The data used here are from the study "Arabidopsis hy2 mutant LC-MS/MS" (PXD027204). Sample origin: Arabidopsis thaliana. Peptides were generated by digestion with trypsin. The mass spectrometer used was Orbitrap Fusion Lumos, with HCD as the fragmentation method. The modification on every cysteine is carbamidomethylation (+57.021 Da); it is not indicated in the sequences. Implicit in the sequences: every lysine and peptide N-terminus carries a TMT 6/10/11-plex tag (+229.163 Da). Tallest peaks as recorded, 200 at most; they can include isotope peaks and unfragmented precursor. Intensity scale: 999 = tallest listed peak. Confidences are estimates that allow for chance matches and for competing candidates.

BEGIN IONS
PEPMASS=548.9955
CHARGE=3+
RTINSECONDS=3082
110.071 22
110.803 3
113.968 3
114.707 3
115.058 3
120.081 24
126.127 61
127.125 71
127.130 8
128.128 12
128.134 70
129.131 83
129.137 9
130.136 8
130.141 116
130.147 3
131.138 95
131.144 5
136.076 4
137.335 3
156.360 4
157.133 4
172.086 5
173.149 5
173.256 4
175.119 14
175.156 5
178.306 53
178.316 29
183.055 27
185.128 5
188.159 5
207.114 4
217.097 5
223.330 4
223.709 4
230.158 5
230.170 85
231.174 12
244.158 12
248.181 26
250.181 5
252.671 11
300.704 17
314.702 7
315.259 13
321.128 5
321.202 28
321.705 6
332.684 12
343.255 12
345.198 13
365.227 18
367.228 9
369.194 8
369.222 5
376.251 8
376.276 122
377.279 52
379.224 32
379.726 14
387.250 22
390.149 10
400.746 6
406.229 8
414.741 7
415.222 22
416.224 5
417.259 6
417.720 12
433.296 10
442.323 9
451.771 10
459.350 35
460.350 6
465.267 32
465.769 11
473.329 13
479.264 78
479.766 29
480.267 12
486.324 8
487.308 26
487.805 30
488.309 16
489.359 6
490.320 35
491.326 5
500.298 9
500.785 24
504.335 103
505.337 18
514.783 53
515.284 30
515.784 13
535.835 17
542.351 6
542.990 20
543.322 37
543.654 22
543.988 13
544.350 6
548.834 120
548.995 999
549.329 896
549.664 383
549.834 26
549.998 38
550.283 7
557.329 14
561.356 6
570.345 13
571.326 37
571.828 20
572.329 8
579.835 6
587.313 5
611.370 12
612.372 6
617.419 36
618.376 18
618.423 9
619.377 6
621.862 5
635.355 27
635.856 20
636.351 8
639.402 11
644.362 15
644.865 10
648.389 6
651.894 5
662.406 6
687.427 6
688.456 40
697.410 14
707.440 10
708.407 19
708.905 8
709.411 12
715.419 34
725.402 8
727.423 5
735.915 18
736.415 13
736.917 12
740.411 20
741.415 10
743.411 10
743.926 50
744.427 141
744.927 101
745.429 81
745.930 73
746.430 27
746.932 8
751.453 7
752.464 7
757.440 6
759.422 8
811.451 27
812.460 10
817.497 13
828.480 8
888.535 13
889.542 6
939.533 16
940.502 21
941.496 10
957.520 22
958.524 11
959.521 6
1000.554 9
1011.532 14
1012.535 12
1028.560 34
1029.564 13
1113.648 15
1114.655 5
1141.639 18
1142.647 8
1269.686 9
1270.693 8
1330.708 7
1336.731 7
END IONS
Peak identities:
* 126.127 = reporter ion
* 127.125 = reporter ion
* 127.130 = reporter ion
* 128.128 = reporter ion
* 128.134 = reporter ion
* 129.131 = reporter ion
* 129.137 = reporter ion
* 130.136 = reporter ion
* 130.141 = reporter ion
* 130.147 = reporter ion
* 131.138 = reporter ion
* 131.144 = reporter ion
* 157.133 = internal AL-CO
* 185.128 = internal AL
* 230.170 = intact tag
* 231.174 = intact tag 13C
* 244.158 = y2-NH3 2+
* 250.181 = b2 2+
* 252.671 = y2 2+
* 314.702 = b3 2+
* 315.259 = a1
* 343.255 = b1
* 376.276 = y1
* 377.279 = y1 13C
* 379.224 = b4 2+
* 379.726 = b4 2+ 13C
* 406.229 = b5-NH3 2+
* 414.741 = b5 2+
* 479.264 = b6 2+
* 479.766 = b6 2+ 13C
* 480.267 = b6 2+ 13C2
* 486.324 = y2-H2O
* 487.308 = y2-NH3
* 488.309 = y2-NH3 13C
* 504.335 = y2
* 505.337 = y2 13C
* 514.783 = b7 2+
* 515.284 = b7 2+ 13C
* 515.784 = b7 2+ 13C2
* 542.990 = precursor-H2O 3+
* 543.322 = precursor-NH3 3+
* 543.654 = precursor-NH3 3+ 13C
* 543.988 = precursor-NH3 3+ 13C2
* 548.995 = precursor 3+
* 549.329 = precursor 3+ 13C
* 549.664 = precursor 3+ 13C2
* 549.998 = precursor 3+ 13C3
* 571.326 = b8 2+
* 571.828 = b8 2+ 13C
* 572.329 = b8 2+ 13C2
* 611.370 = b3-NH3
* 612.372 = b3-NH3 13C
* 617.419 = y3
* 618.423 = y3 13C
* 635.355 = b9 2+
* 635.856 = b9 2+ 13C
* 636.351 = b9 2+ 13C2
* 688.456 = y4
* 740.411 = b4-NH3
* 741.415 = b4-NH3 13C
* 757.440 = b4
* 811.451 = b5-NH3
* 812.460 = b5-NH3 13C
* 817.497 = y5
* 828.480 = b5
* 888.535 = y6
* 889.542 = y6 13C
* 940.502 = b6-NH3
* 957.520 = b6
* 958.524 = b6 13C
* 959.521 = b6 13C2
* 1000.554 = y7-NH3
* 1011.532 = b7-NH3
* 1012.535 = b7-NH3 13C
* 1028.560 = b7
* 1029.564 = b7 13C
* 1113.648 = a8
* 1114.655 = a8 13C
* 1141.639 = b8
* 1142.647 = b8 13C
Candidates:
* LREEAEALQK | 99%
Formula: C66[13C]8H127N17[15N]2O22
Calculated mass: 1643.9612 Da
Error: +2.1 ppm
Share of listed intensity explained: 71%
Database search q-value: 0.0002
Measured neutral mass: 1643.965 Da
Residues whose order the peaks leave open: none